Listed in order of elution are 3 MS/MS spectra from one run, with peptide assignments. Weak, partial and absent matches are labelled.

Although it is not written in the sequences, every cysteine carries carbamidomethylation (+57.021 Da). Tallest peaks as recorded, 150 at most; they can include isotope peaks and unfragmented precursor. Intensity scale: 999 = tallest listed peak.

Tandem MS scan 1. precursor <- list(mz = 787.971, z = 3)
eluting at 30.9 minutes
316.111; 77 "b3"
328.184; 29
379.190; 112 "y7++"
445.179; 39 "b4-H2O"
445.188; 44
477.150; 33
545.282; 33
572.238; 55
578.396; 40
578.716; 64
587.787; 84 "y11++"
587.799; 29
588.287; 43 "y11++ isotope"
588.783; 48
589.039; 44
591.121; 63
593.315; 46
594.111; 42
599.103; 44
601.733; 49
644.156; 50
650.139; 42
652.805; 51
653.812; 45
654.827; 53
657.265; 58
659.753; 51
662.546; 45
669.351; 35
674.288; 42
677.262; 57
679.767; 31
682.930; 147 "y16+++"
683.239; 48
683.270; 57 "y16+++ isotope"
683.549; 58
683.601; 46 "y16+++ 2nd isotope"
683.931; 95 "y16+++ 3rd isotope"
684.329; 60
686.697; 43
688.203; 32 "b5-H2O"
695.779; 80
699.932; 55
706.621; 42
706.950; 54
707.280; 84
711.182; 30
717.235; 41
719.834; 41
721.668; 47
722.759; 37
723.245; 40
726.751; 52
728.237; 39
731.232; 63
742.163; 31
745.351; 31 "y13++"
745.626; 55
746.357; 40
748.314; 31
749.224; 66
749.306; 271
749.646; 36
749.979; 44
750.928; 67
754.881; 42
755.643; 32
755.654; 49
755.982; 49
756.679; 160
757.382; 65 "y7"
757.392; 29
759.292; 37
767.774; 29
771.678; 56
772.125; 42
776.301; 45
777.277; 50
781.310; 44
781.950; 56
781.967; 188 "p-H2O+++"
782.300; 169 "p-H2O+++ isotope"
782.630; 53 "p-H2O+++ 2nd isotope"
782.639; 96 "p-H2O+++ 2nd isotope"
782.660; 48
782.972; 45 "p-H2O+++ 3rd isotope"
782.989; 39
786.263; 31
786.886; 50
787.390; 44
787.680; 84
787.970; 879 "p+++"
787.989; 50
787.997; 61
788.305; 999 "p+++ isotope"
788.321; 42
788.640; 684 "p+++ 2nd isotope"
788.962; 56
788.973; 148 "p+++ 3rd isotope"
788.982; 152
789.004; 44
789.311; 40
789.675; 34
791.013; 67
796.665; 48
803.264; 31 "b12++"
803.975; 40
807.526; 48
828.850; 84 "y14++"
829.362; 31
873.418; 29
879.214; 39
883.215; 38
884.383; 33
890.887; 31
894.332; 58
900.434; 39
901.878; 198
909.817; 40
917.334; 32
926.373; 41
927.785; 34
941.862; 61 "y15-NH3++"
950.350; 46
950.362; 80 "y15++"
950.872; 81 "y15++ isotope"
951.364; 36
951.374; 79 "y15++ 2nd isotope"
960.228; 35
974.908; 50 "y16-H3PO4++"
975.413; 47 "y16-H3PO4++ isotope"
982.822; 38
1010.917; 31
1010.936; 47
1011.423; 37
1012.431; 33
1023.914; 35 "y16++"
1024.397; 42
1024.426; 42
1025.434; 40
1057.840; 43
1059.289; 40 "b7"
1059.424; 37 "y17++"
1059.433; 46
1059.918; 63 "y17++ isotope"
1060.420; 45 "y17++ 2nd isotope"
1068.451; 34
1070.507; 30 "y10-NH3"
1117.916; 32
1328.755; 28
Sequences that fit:
- EDAFY(+79.97)S(+79.97)WESSKDPAEQQGK | 45%
- EDAFY(+79.97)SWES(+79.97)SKDPAEQQGK | 25%
- EDAFY(+79.97)SWESS(+79.97)KDPAEQQGK | 20%
Localization is not certain.

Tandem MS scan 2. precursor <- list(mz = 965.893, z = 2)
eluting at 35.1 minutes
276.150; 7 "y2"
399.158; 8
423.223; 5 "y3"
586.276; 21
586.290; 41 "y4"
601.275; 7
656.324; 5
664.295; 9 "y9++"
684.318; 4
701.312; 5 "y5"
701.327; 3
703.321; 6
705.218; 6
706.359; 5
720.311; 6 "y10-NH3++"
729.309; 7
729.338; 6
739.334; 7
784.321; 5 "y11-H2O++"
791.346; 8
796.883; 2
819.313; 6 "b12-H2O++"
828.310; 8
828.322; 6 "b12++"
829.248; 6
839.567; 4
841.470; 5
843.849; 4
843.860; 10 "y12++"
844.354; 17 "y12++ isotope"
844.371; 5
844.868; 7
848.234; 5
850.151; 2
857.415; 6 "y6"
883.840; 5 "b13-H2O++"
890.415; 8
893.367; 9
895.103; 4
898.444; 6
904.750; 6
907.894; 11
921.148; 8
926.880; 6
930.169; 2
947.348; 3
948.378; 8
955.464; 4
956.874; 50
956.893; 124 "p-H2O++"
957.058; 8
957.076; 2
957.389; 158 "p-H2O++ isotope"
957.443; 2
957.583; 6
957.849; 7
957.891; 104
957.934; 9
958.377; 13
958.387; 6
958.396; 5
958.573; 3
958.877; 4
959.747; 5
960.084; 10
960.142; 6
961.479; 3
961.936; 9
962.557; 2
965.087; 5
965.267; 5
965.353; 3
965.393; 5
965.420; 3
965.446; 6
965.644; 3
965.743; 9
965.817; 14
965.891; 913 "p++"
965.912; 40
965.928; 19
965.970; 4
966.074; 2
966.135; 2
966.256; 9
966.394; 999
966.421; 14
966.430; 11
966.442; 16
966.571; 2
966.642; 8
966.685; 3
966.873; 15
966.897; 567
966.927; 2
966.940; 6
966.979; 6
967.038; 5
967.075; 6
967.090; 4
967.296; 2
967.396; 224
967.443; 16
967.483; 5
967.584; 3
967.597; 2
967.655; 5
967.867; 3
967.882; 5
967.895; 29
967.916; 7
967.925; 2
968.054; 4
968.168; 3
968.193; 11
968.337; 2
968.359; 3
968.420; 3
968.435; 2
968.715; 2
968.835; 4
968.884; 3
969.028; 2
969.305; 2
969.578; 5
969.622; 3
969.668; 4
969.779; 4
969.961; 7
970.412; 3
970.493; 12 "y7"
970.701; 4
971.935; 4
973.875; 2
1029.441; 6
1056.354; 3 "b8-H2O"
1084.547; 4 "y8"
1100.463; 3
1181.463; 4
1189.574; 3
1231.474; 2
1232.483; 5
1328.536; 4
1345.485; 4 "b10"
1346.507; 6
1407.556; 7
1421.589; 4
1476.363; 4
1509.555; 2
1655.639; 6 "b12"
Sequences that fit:
- EDTEEY(+79.97)NLRDYFEK | 90%
- EDT(+79.97)EEYNLRDYFEK | 5%
Localization is not certain.
Modified residues: phosphorylation on Y6

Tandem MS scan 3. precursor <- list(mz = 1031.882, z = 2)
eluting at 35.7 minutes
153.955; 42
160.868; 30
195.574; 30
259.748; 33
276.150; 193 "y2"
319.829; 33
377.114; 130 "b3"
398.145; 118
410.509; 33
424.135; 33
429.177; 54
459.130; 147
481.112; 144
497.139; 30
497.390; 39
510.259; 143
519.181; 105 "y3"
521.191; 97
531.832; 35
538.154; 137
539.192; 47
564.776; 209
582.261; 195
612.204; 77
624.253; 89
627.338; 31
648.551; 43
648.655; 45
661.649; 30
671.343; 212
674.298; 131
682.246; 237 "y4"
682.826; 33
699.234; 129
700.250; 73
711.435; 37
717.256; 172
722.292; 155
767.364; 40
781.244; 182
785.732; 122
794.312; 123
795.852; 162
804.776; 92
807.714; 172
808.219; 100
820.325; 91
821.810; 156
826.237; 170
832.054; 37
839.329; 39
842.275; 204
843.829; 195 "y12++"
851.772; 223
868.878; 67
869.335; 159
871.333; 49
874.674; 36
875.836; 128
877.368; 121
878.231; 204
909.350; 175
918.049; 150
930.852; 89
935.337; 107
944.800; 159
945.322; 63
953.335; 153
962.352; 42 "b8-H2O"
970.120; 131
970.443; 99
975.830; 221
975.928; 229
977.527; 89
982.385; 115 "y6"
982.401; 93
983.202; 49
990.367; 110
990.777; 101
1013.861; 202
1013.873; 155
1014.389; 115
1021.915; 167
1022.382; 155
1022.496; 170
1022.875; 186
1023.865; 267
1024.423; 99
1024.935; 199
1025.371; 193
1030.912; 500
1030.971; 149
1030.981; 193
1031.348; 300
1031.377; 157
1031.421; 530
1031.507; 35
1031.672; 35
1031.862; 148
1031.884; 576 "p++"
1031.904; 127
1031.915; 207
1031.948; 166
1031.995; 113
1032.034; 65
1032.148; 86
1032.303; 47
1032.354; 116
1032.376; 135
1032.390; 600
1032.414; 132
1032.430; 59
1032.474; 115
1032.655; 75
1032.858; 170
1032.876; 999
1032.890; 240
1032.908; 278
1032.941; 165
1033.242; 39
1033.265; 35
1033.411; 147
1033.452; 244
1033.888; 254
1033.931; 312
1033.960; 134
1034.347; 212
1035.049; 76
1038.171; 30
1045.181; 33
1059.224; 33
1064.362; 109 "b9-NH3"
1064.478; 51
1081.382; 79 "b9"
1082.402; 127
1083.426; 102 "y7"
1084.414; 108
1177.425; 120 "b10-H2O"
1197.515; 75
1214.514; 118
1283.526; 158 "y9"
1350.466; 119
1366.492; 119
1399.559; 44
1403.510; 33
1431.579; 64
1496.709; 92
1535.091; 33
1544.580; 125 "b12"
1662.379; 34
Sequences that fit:
- CSECQDSLTNWYY(+79.97)EK | 85%
- anything else | 15%
Modified residues: phosphorylation on Y13; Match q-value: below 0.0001

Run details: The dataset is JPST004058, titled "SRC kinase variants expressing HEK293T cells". Taxon: Homo sapiens. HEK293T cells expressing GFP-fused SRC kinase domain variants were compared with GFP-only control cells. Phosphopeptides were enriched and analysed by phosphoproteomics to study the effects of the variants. Lysate digested with EasyPep Mini kit; phosphopeptides enriched with High-Select TiO2 kit; LC-MS/MS. Recorded for this sample: strain: HEK293T; material: cell lysate; extract: TiO2 phosphopeptide enrichment. Proteolysis: trypsin.